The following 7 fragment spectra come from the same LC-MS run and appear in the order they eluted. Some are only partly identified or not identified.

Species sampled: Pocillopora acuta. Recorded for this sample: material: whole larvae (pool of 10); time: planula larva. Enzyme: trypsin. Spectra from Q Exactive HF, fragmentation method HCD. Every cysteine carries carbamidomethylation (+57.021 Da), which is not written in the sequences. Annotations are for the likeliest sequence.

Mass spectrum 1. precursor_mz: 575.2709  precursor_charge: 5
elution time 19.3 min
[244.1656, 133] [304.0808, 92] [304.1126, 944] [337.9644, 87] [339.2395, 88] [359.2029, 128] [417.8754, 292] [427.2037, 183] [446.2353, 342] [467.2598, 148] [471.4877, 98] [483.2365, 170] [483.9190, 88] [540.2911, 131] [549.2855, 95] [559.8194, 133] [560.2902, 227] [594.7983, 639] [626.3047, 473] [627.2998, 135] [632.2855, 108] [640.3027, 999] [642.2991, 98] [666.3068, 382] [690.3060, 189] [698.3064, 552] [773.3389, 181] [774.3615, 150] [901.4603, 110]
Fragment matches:
y3: 359.2029
b10(3+): 427.2037
y4: 446.2353
b7(2+): 467.2598
b9(2+): 560.2902
int(PVDDTV): 627.2998
y11-NH3(2+): 632.2855
b10(2+): 640.3027
y12-CH4SO(2+): 666.3068
y6: 690.3060
y12(2+): 698.3064
y7-CH4SO: 773.3389
Sequence: FRHELIHEGCPVDDTVKM[+15.9949]EDSPSR as its M+2 isotope (0.90)
Calculated monoisotopic mass: 2869.3123 Da
Order not fixed by the main ion series: F1-H7, E8-G9, P11-V12, D13-M18, E19-D20, P22-R24

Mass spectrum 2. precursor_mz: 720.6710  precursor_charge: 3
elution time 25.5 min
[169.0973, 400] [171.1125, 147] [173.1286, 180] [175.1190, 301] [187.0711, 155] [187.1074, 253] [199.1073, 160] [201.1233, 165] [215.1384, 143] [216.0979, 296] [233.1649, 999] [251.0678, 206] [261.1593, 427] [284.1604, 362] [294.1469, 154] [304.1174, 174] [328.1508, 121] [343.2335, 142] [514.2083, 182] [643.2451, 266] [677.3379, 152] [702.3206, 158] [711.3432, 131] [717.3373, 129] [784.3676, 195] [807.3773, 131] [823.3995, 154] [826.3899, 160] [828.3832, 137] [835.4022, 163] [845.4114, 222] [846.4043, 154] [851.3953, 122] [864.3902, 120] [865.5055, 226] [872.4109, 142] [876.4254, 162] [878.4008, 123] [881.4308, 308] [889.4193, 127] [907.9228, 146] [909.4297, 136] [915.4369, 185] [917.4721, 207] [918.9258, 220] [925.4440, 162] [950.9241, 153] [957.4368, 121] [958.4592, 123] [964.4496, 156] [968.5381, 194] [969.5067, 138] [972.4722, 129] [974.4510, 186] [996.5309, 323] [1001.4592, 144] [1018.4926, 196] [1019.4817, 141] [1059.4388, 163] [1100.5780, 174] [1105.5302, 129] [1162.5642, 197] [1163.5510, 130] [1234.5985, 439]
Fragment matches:
y3: 343.2335
y14(2+): 807.3773
b16(2+): 851.3953
y16(2+): 907.9228
b18(2+): 957.4368
y9: 1059.4388
b11: 1100.5780
Sequence: GTSVNSLRDGLPNCDDDPVK as its M+1 isotope (0.35)

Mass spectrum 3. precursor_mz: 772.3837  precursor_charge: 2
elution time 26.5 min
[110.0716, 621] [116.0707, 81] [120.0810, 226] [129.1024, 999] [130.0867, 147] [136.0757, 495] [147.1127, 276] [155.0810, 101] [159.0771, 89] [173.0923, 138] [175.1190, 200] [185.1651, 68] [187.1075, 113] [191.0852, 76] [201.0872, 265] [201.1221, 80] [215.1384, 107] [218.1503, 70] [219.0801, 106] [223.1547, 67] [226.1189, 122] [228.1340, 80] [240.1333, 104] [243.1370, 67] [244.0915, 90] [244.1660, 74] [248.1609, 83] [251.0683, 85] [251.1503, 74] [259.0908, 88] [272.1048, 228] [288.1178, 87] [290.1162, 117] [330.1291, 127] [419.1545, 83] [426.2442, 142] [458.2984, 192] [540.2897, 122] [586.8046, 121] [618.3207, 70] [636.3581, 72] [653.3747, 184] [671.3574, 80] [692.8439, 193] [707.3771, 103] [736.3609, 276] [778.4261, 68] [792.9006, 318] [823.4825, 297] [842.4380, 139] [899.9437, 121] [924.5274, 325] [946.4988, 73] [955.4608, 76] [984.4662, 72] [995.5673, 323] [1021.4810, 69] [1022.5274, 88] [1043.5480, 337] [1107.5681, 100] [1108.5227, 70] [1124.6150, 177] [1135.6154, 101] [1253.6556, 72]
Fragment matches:
imm. H: 110.0716
y1-H2O: 129.1024
y1-NH3: 130.0867
y1: 147.1127
a2: 191.0852
y2-NH3: 201.1221
y2: 218.1503
b2: 219.0801
b3-H2O: 272.1048
int(SAE): 288.1178
b3: 290.1162
int(AEE): 330.1291
b4: 419.1545
y4: 426.2442
y5: 540.2897
y12-H2O(2+): 618.3207
y6-NH3: 636.3581
y6: 653.3747
y8: 823.4825
y9: 924.5274
y10: 995.5673
y11-NH3: 1107.5681
y11: 1124.6150
y12: 1253.6556
Sequence: MSAEEATGILNHAAK as its M+1 isotope (0.99)
Calculated monoisotopic mass: 1541.7508 Da
From protein: inorganic diphosphatase (pdam_00009483, A0A3M6TGC5)
Residues: 288-302
Order not fixed by the main ion series: M1-S2, G8-I9, H12-A13

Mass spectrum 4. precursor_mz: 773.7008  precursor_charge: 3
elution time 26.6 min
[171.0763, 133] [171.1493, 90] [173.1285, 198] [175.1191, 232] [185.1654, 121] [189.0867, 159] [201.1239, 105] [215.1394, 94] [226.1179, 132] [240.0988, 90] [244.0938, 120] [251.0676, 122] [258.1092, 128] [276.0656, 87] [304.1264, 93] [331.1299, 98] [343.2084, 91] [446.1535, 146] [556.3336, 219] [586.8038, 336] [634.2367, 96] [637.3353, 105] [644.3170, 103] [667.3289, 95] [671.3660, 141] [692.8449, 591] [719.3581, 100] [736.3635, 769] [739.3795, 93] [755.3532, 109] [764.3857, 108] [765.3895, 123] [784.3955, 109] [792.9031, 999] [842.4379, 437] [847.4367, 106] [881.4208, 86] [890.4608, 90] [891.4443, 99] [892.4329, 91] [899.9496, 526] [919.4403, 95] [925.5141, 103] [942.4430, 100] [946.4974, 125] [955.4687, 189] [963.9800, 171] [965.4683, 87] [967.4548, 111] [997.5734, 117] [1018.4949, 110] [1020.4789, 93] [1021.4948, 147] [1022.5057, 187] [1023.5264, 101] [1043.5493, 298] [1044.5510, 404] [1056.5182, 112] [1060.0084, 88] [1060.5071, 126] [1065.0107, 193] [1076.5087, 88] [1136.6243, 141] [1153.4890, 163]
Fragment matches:
b2-H2O: 171.0763
int(LS-CO): 173.1285
y1: 175.1191
b2: 189.0867
int(LS): 201.1239
int(DQ): 244.0938
b3-H2O: 258.1092
y3: 343.2084
int(SDQD): 446.1535
y5: 556.3336
y11(2+): 586.8038
b6: 634.2367
y12(2+): 644.3170
y6: 671.3660
y13(2+): 692.8449
y14(2+): 736.3635
y15-NH3(2+): 784.3955
y15(2+): 792.9031
y16(2+): 842.4379
y17-NH3(2+): 891.4443
y17(2+): 899.9496
y18-NH3(2+): 955.4687
y18(2+): 963.9800
y19(2+): 1021.4948
y10-NH3: 1056.5182
y20(2+): 1065.0107
Sequence: STSDQDVLSPDVSISDDGRPAR as its M+2 isotope (0.99)
Calculated monoisotopic mass: 2316.0830 Da
Order not fixed by the main ion series: S1-T2, V12-D16, G18-R19, P20-A21

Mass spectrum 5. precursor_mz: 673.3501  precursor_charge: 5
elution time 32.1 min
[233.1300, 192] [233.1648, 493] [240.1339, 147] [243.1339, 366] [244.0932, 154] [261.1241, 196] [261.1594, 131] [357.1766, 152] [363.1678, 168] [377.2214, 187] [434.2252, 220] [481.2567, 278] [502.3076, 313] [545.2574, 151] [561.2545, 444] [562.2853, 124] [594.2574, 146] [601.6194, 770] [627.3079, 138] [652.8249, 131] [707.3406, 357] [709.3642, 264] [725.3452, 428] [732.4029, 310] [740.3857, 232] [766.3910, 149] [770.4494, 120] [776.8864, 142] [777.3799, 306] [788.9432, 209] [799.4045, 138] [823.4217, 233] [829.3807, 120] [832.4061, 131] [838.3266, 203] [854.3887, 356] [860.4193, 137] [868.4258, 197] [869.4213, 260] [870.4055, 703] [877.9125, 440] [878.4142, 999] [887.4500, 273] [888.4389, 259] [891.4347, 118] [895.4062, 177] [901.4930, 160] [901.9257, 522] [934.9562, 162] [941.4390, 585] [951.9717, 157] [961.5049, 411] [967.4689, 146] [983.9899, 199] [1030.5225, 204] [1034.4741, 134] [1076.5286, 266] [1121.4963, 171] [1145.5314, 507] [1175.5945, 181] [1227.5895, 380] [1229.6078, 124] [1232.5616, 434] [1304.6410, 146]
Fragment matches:
a2: 233.1300
b2: 261.1241
y4: 434.2252
b4: 502.3076
y5-NH3: 545.2574
y5: 562.2853
y6-H2O: 707.3406
y6: 725.3452
y7: 854.3887
y8: 967.4689
y17(2+): 983.9899
y10: 1227.5895
Sequence: M[+15.9949]LKIPYENVYKPGTDQKLPYIEYQGETK as its M+1 isotope (0.85)
Calculated monoisotopic mass: 3360.6952 Da
Order not fixed by the main ion series: M1-L2, K3-I4, P5-K11, P12-L18, P19-Y20, G25-K28

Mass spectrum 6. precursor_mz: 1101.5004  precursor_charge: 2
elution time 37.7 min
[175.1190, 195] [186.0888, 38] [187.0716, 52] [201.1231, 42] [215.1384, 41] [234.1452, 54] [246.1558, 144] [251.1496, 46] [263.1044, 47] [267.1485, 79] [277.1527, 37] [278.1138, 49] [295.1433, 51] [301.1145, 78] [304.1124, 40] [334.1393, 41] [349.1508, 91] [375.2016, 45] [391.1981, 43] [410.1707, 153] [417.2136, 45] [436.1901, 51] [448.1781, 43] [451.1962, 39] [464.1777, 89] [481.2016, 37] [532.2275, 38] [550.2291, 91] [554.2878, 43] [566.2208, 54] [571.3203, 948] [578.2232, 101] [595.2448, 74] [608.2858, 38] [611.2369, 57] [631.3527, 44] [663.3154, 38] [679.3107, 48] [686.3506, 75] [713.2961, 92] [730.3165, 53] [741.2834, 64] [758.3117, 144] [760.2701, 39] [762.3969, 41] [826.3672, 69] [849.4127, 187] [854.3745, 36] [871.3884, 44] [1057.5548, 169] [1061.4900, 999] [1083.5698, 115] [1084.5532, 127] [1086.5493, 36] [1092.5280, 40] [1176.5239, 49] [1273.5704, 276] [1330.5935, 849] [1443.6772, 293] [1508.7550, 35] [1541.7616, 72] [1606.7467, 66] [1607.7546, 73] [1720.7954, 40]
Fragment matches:
y1: 175.1190
int(AN): 186.0888
int(DA): 187.0716
y2: 246.1558
int(FD): 263.1044
a2: 267.1485
int(YI): 277.1527
int(NY): 278.1138
b2: 295.1433
int(DAN): 301.1145
int(FDA): 334.1393
int(ANY): 349.1508
y3: 375.2016
int(NYI): 391.1981
b3: 410.1707
int(DANY): 464.1777
b4: 481.2016
y5-NH3: 554.2878
y5: 571.3203
b5-NH3: 578.2232
b5: 595.2448
y6: 686.3506
a6: 730.3165
b6-NH3: 741.2834
b6: 758.3117
y7: 849.4127
b7-NH3: 854.3745
b7: 871.3884
y9: 1061.4900
y10: 1176.5239
y11: 1273.5704
y12: 1330.5935
y13: 1443.6772
y14: 1606.7467
y14 iso1: 1607.7546
y15: 1720.7954
Sequence: FFDANYIGPDPDYDPVEAR as its M+1 isotope (0.99)
Calculated monoisotopic mass: 2199.9749 Da
Order not fixed by the main ion series: P11-D12, P15-V16

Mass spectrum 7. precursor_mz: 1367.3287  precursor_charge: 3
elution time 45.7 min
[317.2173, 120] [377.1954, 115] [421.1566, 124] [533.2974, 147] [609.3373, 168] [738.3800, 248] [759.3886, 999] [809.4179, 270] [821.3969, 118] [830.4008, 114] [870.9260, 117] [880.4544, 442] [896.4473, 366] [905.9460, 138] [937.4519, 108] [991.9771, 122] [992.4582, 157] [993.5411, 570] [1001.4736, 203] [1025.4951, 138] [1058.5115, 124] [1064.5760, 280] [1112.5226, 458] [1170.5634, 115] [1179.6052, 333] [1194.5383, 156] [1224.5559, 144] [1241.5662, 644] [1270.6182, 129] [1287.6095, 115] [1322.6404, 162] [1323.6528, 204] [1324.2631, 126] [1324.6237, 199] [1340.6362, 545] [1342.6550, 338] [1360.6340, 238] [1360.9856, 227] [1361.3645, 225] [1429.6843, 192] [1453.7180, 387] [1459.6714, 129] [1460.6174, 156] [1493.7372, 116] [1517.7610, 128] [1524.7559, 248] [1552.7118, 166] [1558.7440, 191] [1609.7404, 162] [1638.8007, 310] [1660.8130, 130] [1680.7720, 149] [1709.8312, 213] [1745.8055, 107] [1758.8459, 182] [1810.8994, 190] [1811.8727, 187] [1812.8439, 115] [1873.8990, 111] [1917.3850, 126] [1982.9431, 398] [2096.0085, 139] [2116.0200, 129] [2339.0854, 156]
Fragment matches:
y3: 317.2173
b3-H2O: 377.1954
y5: 533.2974
b5: 609.3373
b6: 738.3800
y7: 759.3886
b7: 809.4179
b15-H2O(2+): 821.3969
b15(2+): 830.4008
b16-H2O(2+): 870.9260
b8: 880.4544
y8: 896.4473
y17(2+): 905.9460
b17(2+): 937.4519
y19(2+): 991.9771
b9: 993.5411
y9: 1025.4951
b19(2+): 1058.5115
b10: 1064.5760
y10: 1112.5226
y22(2+): 1170.5634
b11: 1179.6052
y11-NH3: 1224.5559
y11: 1241.5662
y24(2+): 1270.6182
b24(2+): 1287.6095
y12-H2O: 1322.6404
y12-H2O iso1: 1323.6528
y12: 1340.6362
b12: 1342.6550
precursor-H2O(3+): 1360.6340
precursor-NH3(3+): 1360.9856
b13: 1429.6843
y13: 1453.7180
b28(2+): 1493.7372
y14: 1524.7559
b14: 1558.7440
y30(2+): 1609.7404
y15: 1638.8007
y32(2+): 1680.7720
y16: 1709.8312
b16: 1758.8459
y17: 1810.8994
b17: 1873.8990
y19: 1982.9431
y20: 2096.0085
b19: 2116.0200
Sequence: KHETLEAAIADYSETVN[+0.9840]ELGDTANALVESEHPESEAVK as its M+2 isotope (0.60); else KHETLEAAIADYSETVNELGDTANALVESEHPESEAVK as its M+3 isotope (0.30)